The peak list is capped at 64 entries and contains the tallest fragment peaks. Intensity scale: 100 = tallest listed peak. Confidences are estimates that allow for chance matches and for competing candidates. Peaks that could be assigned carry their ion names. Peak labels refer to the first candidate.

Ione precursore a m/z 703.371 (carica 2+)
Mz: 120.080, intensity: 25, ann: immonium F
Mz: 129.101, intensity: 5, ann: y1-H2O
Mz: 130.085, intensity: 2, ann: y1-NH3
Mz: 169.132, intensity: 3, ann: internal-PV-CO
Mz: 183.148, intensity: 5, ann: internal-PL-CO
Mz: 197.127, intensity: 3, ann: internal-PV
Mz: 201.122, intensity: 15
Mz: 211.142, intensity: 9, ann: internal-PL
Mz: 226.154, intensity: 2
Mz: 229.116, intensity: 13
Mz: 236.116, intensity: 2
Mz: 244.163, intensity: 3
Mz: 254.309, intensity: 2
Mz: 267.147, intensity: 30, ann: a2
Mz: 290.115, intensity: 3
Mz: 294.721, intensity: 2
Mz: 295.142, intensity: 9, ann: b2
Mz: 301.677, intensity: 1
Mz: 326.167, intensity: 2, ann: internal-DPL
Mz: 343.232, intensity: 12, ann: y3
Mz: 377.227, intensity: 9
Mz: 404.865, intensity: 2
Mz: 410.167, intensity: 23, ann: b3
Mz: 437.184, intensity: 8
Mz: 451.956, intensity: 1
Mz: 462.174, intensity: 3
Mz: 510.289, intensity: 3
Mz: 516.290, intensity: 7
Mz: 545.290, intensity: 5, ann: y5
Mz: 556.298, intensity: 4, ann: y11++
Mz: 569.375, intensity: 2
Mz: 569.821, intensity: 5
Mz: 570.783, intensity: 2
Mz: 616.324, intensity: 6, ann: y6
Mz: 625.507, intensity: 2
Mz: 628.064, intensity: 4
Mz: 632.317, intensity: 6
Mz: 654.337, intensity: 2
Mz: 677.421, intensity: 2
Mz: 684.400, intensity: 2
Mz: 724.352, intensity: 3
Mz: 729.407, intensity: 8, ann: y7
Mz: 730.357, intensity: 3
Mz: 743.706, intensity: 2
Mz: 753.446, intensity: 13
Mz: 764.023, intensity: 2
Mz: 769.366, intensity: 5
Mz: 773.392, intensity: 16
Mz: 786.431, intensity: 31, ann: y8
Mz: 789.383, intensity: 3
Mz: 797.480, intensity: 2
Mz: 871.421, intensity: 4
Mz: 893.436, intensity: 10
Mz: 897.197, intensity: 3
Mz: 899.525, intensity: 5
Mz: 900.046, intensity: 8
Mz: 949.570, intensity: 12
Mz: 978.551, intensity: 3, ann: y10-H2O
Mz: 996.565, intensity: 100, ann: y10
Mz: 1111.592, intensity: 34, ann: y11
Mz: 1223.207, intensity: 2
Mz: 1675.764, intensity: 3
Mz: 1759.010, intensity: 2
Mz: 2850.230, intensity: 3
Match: FFDPLGLASDPVK [probable]
PTMs: none
Matched intensity: 61%
Bond coverage: 7 of 12
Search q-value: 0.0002
From protein: Chlorophyll a-b binding protein CP29.2, chloroplastic (LHCB4.2, Q9XF88)
Taxon: Arabidopsis thaliana
Residues whose order the peaks leave open: P4-L5, S9-D10, P11-K13

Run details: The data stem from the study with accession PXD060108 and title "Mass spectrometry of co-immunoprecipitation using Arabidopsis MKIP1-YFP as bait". The sample was taken from Arabidopsis thaliana. The sample: strain: Col-0; extract: anti-YFP co-immunoprecipitate. Proteins were proteolysed with trypsin. The instrument in this experiment was Q Exactive. Charge deconvolution was applied to those fragments whose charge was readable.